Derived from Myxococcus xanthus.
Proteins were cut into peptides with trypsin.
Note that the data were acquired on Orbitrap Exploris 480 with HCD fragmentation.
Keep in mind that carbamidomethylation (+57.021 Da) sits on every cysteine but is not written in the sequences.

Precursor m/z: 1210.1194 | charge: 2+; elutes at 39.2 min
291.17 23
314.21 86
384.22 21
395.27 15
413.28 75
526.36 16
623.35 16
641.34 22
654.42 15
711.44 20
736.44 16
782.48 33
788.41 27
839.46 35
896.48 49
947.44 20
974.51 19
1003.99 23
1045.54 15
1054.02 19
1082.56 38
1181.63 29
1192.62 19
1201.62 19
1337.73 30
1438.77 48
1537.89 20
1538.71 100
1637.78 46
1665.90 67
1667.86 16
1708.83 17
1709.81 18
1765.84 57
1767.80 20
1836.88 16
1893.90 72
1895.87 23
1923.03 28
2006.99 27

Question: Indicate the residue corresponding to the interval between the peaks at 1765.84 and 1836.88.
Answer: Here the gap is 71.04, a match for alanine (A) with its residue mass of 71.04.

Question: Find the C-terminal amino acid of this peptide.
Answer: K = lysine.

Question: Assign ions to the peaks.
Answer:
291.17 y3
641.34 y6
788.41 y7
974.51 y9
1045.54 y10
1192.62 y11
1538.71 y14
1637.78 y15
1708.83 y16
1765.84 y17
1836.88 y18
1893.90 y19
947.44 y19++
2006.99 y20
1003.99 y20++
314.21 b3
413.28 b4
526.36 b5
654.42 b7
711.44 b8
782.48 b9
395.27 b4-H2O
1201.62 precursor-NH3++

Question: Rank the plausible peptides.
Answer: SIIVLGAGAVGCEFASVFNHVGSK, probability 99%

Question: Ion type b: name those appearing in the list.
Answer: b3, b4, b5, b7, b8 and b9.

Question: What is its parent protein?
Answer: Dihydrolipoyl dehydrogenase (BHS09_20770, A0AAE6G222), residues 176 to 199 (not unique: other genes encoding it, 1).